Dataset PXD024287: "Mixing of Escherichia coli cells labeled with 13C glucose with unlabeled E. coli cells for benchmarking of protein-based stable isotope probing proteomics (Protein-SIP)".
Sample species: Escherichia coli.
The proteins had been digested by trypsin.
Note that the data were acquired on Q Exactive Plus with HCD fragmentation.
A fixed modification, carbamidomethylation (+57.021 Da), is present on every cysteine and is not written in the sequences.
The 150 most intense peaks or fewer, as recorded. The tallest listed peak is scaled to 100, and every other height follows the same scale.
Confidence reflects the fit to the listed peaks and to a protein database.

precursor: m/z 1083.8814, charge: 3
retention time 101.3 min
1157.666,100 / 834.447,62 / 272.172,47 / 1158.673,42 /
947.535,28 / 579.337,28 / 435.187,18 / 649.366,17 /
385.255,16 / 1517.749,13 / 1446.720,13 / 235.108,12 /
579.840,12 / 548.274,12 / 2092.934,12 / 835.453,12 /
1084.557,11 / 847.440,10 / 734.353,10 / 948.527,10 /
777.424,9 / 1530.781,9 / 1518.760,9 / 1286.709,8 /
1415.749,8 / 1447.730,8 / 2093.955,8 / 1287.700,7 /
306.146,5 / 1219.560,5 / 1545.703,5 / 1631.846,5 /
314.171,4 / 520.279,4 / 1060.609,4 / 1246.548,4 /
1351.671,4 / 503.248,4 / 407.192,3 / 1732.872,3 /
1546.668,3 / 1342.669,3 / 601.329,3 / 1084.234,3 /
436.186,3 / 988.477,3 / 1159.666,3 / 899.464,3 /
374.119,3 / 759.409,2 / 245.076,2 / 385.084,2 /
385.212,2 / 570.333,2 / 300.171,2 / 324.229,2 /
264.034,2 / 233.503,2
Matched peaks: y10 1157.666, y7 834.447, y2 272.172, y10 iso1 1158.673, y8 947.535, y10++ 579.337, b4 435.187, y5 649.366, y3 385.255, b13 1517.749, b12 1446.720, b2 235.108, y10++ iso1 579.840, b5 548.274, y7 iso1 835.453, b7 847.440, b6 734.353, y6 777.424, y13 1530.781, b13 iso1 1518.760, y11 1286.709, y12 1415.749, b12 iso1 1447.730, b3 306.146, b10 1219.560, y14 1631.846, int AEI 314.171, a5 520.279, y9 1060.609, b24++ 1351.671, a4 407.192, y15 1732.872, b24-H2O++ 1342.669, b4 iso1 436.186, int DEE 374.119, y6-H2O 759.409, int DE 245.076, y10-H2O++ 570.333, int IW 300.171, int PIL 324.229
Assignment: AYAEIWLDQEKVATTDEEPILGQTYLPR (99%)
Bond coverage: 22 of 27
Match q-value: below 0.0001
Protein's organism: Escherichia coli